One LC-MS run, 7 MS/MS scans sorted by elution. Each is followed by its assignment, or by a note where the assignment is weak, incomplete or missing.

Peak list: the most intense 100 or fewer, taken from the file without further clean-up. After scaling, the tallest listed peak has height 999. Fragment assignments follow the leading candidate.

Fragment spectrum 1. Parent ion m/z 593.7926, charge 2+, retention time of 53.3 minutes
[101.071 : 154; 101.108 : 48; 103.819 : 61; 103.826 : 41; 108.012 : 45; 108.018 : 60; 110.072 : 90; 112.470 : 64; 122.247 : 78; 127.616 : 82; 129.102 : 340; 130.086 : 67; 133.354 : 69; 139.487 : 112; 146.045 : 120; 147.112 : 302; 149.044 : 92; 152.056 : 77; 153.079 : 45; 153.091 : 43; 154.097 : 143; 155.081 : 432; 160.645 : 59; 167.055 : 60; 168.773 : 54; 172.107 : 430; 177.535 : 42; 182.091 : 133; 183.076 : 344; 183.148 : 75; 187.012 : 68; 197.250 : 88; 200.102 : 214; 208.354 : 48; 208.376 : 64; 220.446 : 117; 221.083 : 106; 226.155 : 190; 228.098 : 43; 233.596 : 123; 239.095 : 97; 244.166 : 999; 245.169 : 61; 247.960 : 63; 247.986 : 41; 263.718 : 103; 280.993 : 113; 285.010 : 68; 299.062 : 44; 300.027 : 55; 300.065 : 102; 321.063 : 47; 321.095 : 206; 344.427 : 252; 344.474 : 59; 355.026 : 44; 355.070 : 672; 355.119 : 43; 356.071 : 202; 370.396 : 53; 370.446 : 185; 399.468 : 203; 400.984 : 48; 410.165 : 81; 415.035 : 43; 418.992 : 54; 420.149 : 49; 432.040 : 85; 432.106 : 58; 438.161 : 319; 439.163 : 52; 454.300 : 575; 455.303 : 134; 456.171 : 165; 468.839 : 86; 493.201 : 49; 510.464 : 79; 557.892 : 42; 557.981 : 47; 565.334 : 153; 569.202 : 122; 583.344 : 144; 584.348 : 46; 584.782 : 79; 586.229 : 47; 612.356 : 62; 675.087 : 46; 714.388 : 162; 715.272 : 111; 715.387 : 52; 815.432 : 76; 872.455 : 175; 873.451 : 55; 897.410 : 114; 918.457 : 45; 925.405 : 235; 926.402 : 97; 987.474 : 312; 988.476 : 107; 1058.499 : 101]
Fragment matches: 147.112 (y1 +K); 244.166 (y2 +P); 454.300 (y4 +PL); 583.344 (y5 +E); 714.388 (y6 +M); 815.432 (y7 +T); 872.455 (y8 +G); 987.474 (y9 +D); 1058.499 (y10 +A); 200.102 (b2 +QA); 129.102 (y1-H2O); 130.086 (y1-NH3); 226.155 (y2-H2O); 565.334 (y5-H2O); 182.091 (b2-H2O); 183.076 (b2-NH3); 355.119 (b4-NH3); 456.171 (b5-NH3); 586.229 (b6-H2O); 715.272 (b7-H2O); 925.405 (b9-H2O); 101.071 (a1); 172.107 (a2); 584.782 (precursor-H2O(2+)); 101.108 (immonium K); 245.169 (y2 13C); 455.303 (y4 13C); 584.348 (y5 13C); 715.387 (y6 13C); 873.451 (y8 13C); 926.402 (b9-H2O 13C); 988.476 (y9 13C)
Proposed sequence: QADGTMEPLPK [near certain]

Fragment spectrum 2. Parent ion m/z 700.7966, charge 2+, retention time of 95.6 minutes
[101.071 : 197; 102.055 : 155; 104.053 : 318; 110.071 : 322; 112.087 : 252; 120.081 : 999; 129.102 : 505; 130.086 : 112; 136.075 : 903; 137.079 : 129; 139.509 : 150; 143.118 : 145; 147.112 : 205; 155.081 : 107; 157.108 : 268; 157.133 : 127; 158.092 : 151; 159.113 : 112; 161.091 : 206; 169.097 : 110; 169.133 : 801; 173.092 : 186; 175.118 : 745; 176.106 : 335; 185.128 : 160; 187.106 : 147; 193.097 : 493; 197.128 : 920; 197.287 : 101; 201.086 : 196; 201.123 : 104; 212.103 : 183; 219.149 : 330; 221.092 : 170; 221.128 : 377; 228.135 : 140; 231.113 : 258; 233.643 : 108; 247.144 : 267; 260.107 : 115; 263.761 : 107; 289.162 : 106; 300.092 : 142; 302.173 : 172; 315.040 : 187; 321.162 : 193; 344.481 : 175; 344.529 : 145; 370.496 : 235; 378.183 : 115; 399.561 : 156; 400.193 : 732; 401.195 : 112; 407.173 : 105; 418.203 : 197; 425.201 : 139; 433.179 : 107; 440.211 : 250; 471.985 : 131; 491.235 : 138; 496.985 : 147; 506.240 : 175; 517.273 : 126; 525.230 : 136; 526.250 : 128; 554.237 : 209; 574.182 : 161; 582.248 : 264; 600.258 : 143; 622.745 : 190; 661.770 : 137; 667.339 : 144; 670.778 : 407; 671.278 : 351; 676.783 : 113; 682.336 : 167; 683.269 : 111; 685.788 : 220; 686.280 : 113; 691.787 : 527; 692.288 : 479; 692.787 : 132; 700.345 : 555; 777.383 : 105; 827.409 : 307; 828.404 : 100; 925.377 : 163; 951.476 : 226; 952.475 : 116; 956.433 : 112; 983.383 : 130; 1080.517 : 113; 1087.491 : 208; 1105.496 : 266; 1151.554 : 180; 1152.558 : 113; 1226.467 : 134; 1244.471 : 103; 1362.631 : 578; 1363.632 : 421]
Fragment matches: 175.118 (y1 +R); 289.162 (y3 +GG); 418.203 (y4 +E); 517.273 (y5 +V); 827.409 (y7 +YF); 221.092 (b2 +GY); 574.182 (b5 +SVE[+37.9559]); 983.383 (b8 +YFV); 1226.467 (b11 +EGG); 157.108 (y1-H2O); 158.092 (y1-NH3); 400.193 (y4-H2O); 582.248 (y10-NH3(2+)); 193.097 (a2); 691.787 (precursor-H2O(2+)); 102.055 (immonium E); 112.087 (immonium R-NH3); 120.081 (immonium F); 136.075 (immonium Y); 137.079 (immonium Y 13C); 401.195 (y4-H2O 13C); 692.288 (precursor-H2O(2+) 13C); 692.787 (precursor-H2O(2+) 13C2)
Proposed sequence: GYSVEYFVEGGR and a potassium ion in place of a proton (+37.956 Da), position not fixed by the fragments [very likely]

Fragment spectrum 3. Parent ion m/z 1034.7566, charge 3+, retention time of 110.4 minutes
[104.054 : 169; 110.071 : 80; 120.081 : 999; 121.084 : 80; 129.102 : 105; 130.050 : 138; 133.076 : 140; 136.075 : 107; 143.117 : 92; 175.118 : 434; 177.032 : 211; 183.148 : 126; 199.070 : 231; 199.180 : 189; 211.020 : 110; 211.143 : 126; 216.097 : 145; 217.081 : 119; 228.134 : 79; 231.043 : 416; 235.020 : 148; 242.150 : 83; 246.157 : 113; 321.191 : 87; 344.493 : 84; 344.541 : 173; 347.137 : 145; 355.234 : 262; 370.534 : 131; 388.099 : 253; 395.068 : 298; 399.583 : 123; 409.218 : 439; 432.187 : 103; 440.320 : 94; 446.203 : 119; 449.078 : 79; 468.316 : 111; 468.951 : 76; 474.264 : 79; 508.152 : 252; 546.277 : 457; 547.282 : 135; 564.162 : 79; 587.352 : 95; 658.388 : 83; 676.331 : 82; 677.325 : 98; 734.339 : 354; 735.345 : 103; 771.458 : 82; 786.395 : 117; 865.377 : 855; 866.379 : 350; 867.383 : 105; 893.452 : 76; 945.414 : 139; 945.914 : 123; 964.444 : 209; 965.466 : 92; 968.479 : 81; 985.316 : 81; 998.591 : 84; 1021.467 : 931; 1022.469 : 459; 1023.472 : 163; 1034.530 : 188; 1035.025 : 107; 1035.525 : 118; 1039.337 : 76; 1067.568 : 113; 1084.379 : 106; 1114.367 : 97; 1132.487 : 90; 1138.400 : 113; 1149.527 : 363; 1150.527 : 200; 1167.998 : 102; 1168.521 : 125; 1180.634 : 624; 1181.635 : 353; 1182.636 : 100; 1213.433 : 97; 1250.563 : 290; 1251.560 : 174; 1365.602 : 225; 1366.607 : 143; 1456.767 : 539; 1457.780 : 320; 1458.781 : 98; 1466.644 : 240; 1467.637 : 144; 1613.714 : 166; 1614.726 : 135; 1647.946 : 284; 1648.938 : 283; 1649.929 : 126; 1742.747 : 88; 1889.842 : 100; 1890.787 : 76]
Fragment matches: 175.118 (y1 +R); 246.157 (y2 +A); 409.218 (y3 +Y); 546.277 (y4 +H); 677.325 (y5 +M); 734.339 (y6 +G); 865.377 (y7 +M); 964.444 (y8 +V); 1021.467 (y9 +G); 1149.527 (y10 +Q); 1250.563 (y11 +T); 1365.602 (y12 +D); 1466.644 (y13 +T); 1613.714 (y14 +F); 1742.747 (y15 +E); 1889.842 (y16 +F); 945.414 (y16(2+)); 1167.998 (y20(2+)); 1114.367 (b7); 1213.433 (b8 +V); 1132.487 (y10-NH3); 199.070 (int(TD-H2O)); 216.097 (int(TN)); 217.081 (int(TD)); 347.137 (int(MTN)); 446.203 (int(TNMV)); 104.054 (immonium M); 110.071 (immonium H); 120.081 (immonium F); 136.075 (immonium Y); 121.084 (immonium F 13C); 547.282 (y4 13C); 735.345 (y6 13C); 866.379 (y7 13C); 867.383 (y7 13C2); 945.914 (y16(2+) 13C); 1022.469 (y9 13C); 1023.472 (y9 13C2); 1150.527 (y10 13C); 1251.560 (y11 13C); 1366.607 (y12 13C); 1467.637 (y13 13C); 1614.726 (y14 13C)
Proposed sequence: C[+305.0682]DLMTNMVFEFTDTQGVMGMHYAR [likely]

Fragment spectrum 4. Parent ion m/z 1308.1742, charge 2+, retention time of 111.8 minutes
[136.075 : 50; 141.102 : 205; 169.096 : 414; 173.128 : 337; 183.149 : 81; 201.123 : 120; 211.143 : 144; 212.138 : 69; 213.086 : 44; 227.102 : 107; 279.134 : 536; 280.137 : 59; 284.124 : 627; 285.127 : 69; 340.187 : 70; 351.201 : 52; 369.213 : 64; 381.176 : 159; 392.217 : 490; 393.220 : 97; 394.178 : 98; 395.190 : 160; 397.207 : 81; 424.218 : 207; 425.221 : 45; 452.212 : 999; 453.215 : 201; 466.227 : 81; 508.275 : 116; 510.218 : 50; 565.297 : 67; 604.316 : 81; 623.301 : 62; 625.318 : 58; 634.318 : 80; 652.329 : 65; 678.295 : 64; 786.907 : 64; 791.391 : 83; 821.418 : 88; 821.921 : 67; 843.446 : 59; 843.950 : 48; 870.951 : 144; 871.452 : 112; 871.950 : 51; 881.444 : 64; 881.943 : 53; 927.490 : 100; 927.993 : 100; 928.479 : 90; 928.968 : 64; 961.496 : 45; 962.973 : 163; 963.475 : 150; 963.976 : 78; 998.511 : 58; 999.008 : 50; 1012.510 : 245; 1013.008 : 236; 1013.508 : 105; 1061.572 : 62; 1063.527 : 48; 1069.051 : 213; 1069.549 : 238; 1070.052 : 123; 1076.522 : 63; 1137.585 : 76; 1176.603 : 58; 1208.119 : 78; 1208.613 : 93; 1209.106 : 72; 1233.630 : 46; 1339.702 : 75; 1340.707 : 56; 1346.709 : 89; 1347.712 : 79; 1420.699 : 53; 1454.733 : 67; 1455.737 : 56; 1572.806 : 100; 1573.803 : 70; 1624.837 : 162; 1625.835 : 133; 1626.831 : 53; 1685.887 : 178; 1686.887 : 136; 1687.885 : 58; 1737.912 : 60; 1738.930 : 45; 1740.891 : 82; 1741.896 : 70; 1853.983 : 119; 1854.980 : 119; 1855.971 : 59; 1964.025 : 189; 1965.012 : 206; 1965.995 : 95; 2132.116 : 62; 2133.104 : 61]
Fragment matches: 279.134 (y2 +PY); 392.217 (y3 +L); 1339.702 (y11); 1454.733 (y12 +D); 1624.837 (y14 +GL); 1737.912 (y15 +L); 1964.025 (y17 +PE); 2132.116 (y19 +PA); 1208.119 (y22(2+) +PAD); 201.123 (b2 +SI); 369.213 (b4 +PA); 652.329 (b7 +DPA); 351.201 (b4-H2O); 466.227 (b5-H2O); 634.318 (b7-H2O); 173.128 (a2); 284.124 (int(PAD)); 340.187 (int(PEL)); 381.176 (int(PADP)); 394.178 (int(MYV)); 395.190 (int(PAPE)); 397.207 (int(IPAD)); 452.212 (int(PADPA)); 508.275 (int(PAPEL)); 565.297 (int(PAPELG)); 604.316 (int(PIMYV)); 625.318 (int(PELGLD)); 136.075 (immonium Y); 280.137 (y2 13C); 285.127 (int(PAD) 13C); 393.220 (y3 13C); 453.215 (int(PADPA) 13C); 1208.613 (y22(2+) 13C); 1209.106 (y22(2+) 13C2); 1340.707 (y11 13C); 1455.737 (y12 13C); 1625.835 (y14 13C); 1626.831 (y14 13C2); 1738.930 (y15 13C); 1965.012 (y17 13C); 2133.104 (y19 13C)
Proposed sequence: SIPADPAPELGLDTSRPIMYVLPY [near certain]

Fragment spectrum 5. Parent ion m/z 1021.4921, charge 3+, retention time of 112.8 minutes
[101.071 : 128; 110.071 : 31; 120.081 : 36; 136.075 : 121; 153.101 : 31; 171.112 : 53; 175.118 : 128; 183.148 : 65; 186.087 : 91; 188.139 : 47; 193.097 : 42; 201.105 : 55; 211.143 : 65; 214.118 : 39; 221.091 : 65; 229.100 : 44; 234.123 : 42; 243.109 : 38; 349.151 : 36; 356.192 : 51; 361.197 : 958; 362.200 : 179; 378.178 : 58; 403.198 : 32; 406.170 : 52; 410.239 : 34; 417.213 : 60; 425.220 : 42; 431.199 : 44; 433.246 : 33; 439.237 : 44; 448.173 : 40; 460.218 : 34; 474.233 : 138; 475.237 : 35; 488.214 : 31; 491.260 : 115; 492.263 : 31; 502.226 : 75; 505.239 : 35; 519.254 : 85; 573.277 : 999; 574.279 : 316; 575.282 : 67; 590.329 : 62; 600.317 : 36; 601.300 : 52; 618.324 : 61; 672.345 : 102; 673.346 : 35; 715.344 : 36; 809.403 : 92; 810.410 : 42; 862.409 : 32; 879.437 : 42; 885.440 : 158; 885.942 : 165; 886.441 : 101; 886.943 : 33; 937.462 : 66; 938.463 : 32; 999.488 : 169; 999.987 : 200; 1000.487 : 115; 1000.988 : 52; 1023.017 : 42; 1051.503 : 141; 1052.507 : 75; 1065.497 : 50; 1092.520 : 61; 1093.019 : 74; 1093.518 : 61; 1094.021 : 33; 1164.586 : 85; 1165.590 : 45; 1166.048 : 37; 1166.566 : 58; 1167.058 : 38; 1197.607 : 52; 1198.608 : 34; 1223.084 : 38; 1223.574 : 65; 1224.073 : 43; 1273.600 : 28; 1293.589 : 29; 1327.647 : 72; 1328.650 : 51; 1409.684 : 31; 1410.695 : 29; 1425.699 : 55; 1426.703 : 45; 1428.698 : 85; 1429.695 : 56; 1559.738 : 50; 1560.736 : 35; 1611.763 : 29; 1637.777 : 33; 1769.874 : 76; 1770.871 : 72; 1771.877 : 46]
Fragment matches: 175.118 (y1 +R); 361.197 (y2 +W); 573.277 (y4 +PD); 672.345 (y5 +V); 809.403 (y6 +H); 937.462 (y7 +Q); 1051.503 (y8 +N); 1164.586 (y9 +L); 1327.647 (y10 +Y); 1428.698 (y11 +T); 1559.738 (y12 +M); 1769.874 (y14 +PL); 885.440 (y14(2+)); 999.488 (y16(2+) +PM); 1092.520 (y18(2+) +GE); 1166.048 (y19(2+) +F); 1223.084 (y20(2+) +N); 171.112 (b2 +LG); 356.192 (b4 +QG); 519.254 (b5 +Y); 618.324 (b6 +V); 879.437 (b8 +NF); 1065.497 (b10 +GE); 1293.589 (b12 +PM); 153.101 (b2-H2O); 502.226 (b5-NH3); 600.317 (b6-H2O); 601.300 (b6-NH3); 715.344 (b7-NH3); 862.409 (b8-NH3); 491.260 (a5); 590.329 (a6); 183.148 (int(PL-CO)); 186.087 (int(GQ)); 193.097 (int(GY-CO)); 201.105 (int(PM-CO)); 211.143 (int(PL)); 214.118 (int(VN)); 221.091 (int(GY)); 229.100 (int(PM)); 243.109 (int(NQ)); 349.151 (int(QGY)); 406.170 (int(GQGY)); 439.237 (int(PMPL)); 101.071 (immonium Q); 110.071 (immonium H); 120.081 (immonium F); 136.075 (immonium Y); 362.200 (y2 13C); 492.263 (a5 13C); 574.279 (y4 13C); 575.282 (y4 13C2); 673.346 (y5 13C); 810.410 (y6 13C); 885.942 (y14(2+) 13C); 886.441 (y14(2+) 13C2); 886.943 (y14(2+) 13C3); 938.463 (y7 13C); 999.987 (y16(2+) 13C); 1000.487 (y16(2+) 13C2); 1000.988 (y16(2+) 13C3); 1052.507 (y8 13C); 1093.019 (y18(2+) 13C); 1093.518 (y18(2+) 13C2); 1094.021 (y18(2+) 13C3); 1165.590 (y9 13C); 1328.650 (y10 13C); 1429.695 (y11 13C); 1560.736 (y12 13C); 1770.871 (y14 13C); 1771.877 (y14 13C2)
Proposed sequence: LGQGYVNFGEPMPLMTYLNQHVPDWR [near certain]

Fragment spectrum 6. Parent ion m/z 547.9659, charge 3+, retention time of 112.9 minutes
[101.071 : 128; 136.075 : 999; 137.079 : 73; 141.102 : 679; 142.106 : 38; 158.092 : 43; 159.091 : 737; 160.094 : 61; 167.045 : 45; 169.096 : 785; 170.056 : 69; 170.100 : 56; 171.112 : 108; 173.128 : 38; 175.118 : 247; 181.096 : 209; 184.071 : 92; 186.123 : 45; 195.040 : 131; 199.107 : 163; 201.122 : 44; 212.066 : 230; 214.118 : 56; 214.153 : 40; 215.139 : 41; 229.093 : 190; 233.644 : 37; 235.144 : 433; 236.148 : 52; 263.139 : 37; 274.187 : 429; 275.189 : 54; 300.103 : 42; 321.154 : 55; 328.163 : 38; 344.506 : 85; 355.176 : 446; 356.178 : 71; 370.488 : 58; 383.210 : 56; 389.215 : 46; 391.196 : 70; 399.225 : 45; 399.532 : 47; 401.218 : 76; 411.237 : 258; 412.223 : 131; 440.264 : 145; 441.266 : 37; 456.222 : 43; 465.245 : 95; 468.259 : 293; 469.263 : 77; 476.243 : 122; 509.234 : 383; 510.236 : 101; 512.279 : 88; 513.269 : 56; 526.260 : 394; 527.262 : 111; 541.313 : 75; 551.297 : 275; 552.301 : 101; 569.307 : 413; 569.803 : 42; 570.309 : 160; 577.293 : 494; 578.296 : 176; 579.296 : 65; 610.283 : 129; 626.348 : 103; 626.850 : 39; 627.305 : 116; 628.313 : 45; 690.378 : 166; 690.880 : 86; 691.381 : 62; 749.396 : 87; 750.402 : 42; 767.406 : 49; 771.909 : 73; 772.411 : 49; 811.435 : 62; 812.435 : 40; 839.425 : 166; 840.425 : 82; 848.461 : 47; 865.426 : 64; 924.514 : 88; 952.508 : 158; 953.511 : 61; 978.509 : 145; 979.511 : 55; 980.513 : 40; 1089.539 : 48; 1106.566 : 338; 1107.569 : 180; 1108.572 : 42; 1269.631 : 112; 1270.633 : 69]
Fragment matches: 175.118 (y1 +R); 274.187 (y2 +V); 389.215 (y3 +D); 476.243 (y4 +S); 577.293 (y5 +T); 690.378 (y6 +I); 513.269 (y9(2+) +AE[+21.9819]L); 626.348 (y11(2+) +LL); 771.909 (y13(2+) +YQ); 263.139 (b2 +VY); 391.196 (b3 +Q); 839.425 (b7); 952.508 (b8 +L); 158.092 (y1-NH3); 235.144 (a2); 811.435 (a7); 924.514 (a8); 101.071 (immonium Q); 136.075 (immonium Y); 137.079 (immonium Y 13C); 236.148 (a2 13C); 275.189 (y2 13C); 578.296 (y5 13C); 579.296 (y5 13C2); 626.850 (y11(2+) 13C); 691.381 (y6 13C); 772.411 (y13(2+) 13C); 812.435 (a7 13C); 840.425 (b7 13C); 953.511 (b8 13C)
Proposed sequence: VYQLLAELITSDVR, carrying a sodium ion in place of a proton (+21.982 Da) at an undetermined site [very likely]

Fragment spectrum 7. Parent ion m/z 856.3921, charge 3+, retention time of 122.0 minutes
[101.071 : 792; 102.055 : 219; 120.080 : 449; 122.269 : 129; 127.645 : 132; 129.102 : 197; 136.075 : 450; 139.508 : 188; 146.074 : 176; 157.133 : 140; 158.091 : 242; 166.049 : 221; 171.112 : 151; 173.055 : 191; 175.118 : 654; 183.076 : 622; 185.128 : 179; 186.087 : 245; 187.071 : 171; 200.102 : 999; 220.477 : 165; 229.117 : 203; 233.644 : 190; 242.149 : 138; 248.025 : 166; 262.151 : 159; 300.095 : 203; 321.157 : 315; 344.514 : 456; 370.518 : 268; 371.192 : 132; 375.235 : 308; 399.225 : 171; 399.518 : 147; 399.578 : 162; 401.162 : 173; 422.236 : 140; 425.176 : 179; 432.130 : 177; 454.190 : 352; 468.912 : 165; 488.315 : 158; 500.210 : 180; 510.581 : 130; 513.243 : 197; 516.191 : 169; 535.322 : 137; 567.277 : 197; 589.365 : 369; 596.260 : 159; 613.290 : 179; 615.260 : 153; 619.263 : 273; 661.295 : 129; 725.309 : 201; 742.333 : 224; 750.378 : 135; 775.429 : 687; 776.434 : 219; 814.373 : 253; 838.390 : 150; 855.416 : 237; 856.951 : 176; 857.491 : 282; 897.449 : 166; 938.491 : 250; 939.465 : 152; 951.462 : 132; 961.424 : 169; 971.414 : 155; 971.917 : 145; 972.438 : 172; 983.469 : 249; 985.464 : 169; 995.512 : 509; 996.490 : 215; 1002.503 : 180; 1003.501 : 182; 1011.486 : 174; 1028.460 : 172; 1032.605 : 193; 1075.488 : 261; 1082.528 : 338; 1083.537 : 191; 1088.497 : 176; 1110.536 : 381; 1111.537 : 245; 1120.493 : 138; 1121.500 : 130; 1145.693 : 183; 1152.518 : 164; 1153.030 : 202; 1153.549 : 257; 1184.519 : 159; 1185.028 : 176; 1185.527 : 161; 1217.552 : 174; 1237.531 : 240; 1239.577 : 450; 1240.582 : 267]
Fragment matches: 175.118 (y1 +R); 814.373 (y6); 961.424 (y7 +F); 1075.488 (y8 +N); 1217.552 (y10 +AA); 971.414 (y16(2+)); 1120.493 (y19(2+) +NAI); 1184.519 (y20(2+) +Q); 200.102 (b2 +AQ); 513.243 (b5 +QNA); 1237.531 (b11); 158.091 (y1-NH3); 750.378 (y6-CH4SO); 1011.486 (y8-CH4SO); 1153.549 (y10-CH4SO); 1088.497 (y19-CH4SO(2+)); 1239.577 (y21-H2O(2+)); 183.076 (b2-NH3); 425.176 (b4-NH3); 101.071 (immonium Q); 102.055 (immonium E); 120.080 (immonium F); 136.075 (immonium Y); 971.917 (y16(2+) 13C); 1185.028 (y20(2+) 13C); 1185.527 (y20(2+) 13C2)
Proposed sequence: AQQNAIALMEEIAANFSYEM[+15.9949]IR plus a calcium ion in place of two protons (+37.947 Da), site not determined [very likely]

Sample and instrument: Proteolysis was carried out with trypsin. Which instrument? Q Exactive.